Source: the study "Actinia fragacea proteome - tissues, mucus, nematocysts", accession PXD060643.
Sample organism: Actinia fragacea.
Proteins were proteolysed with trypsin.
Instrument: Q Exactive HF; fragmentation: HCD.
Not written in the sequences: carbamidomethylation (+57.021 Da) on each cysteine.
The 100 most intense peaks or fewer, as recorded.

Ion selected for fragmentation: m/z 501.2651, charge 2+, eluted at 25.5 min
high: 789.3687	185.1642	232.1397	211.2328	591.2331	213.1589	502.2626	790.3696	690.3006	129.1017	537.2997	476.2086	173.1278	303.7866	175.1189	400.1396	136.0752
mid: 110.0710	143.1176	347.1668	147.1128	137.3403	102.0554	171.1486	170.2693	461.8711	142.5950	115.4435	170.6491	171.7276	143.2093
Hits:
- LVVVDEN[Deamidated]GR: very strong, 99%
Elemental formula: C42H72N12O16; Theoretical neutral mass: 1000.5189 Da; Intensity explained: 54%; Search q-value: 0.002; From protein: Nucleoredoxin-like protein 2 (LOC116300290, A0A6P8IE83); Protein positions: 112-120; Precursor neutral mass: 1000.516 Da; Residues whose order the peaks leave open: L1-V2
Labelled peaks: imm. E 102.06, y_1 175.12, a_2 185.16, b_2 213.16, y_2 232.14, y_3 347.17, y_4 476.21, y_5 591.23, y_6 690.30, y_7 789.37, y_7 iso1 790.37